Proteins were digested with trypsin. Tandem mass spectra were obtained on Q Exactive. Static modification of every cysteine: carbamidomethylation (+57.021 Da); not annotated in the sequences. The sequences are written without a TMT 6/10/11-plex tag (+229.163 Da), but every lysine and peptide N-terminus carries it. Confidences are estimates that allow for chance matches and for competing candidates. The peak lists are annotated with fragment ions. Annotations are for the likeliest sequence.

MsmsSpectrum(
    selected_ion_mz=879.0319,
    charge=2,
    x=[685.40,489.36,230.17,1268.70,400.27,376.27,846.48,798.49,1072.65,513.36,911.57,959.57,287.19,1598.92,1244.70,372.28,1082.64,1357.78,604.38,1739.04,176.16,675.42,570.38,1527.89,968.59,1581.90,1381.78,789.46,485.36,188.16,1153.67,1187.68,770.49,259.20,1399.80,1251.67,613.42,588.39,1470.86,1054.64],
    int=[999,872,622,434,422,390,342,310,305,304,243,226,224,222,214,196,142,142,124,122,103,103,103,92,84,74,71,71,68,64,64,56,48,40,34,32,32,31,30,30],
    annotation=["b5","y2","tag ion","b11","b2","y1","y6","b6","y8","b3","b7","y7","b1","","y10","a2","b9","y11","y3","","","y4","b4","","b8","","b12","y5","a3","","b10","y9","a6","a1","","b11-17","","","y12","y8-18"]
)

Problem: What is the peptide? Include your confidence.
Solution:
1. GLLGDILGNADLK - secure

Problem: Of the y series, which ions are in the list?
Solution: y1, y2, y3, y4, y5, y6, y7, y8, y9, y10, y11 and y12.

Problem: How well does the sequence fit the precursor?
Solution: Computed m/z 879.0323, giving -0.4 ppm error.